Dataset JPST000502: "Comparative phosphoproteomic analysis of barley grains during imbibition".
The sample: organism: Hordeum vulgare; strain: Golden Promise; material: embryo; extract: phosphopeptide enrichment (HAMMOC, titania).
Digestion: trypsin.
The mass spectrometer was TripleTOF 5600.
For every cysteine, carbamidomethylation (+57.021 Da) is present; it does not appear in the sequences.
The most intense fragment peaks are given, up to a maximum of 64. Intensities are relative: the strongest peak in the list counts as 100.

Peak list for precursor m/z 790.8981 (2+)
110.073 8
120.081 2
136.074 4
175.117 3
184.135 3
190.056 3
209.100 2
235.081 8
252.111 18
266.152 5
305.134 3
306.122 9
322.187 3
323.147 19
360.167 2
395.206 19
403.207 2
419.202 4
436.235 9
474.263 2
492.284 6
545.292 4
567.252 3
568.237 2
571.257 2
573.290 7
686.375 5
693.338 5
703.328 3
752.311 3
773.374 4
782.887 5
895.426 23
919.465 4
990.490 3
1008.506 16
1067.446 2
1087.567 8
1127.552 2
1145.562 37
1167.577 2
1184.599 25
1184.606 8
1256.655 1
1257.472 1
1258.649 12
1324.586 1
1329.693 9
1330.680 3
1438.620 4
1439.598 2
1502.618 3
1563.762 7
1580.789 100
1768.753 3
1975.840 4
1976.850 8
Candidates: {"NHAIHISQIGDGYR": 0.99}
Modified residues: none
Calculated monoisotopic mass: 1579.7855 Da
Precursor error: -2.5 ppm
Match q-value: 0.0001
Measured neutral mass: 1579.782 Da
Order not shown by the fragments: N1-H2, S7-I9, G10-D11, G12-Y13
Annotated peaks:
110.073 8 Imm-H
120.081 2 none
136.074 4 Imm-Y
175.117 3 y1
184.135 3 none
190.056 3 none
209.100 2 none
235.081 8 b2-NH3
252.111 18 b2
266.152 5 none
305.134 3 b3-H2O
306.122 9 b3-NH3
322.187 3 int HAI
323.147 19 b3
360.167 2 none
395.206 19 y3
403.207 2 none
419.202 4 b4-NH3
436.235 9 b4
474.263 2 none
492.284 6 none
545.292 4 a5
567.252 3 y5
568.237 2 none
571.257 2 none
573.290 7 b5
686.375 5 b6
693.338 5 none
703.328 3 none
752.311 3 none
773.374 4 none
782.887 5 none
895.426 23 y8
919.465 4 none
990.490 3 y9-H2O
1008.506 16 y9
1067.446 2 none
1087.567 8 none
1127.552 2 y10-H2O
1145.562 37 y10
1167.577 2 none
1184.599 25 none
1184.606 8 none
1256.655 1 none
1257.472 1 none
1258.649 12 y11
1324.586 1 none
1329.693 9 y12
1330.680 3 none
1438.620 4 none
1439.598 2 none
1502.618 3 none
1563.762 7 none
1580.789 100 p
1768.753 3 none
1975.840 4 none
1976.850 8 none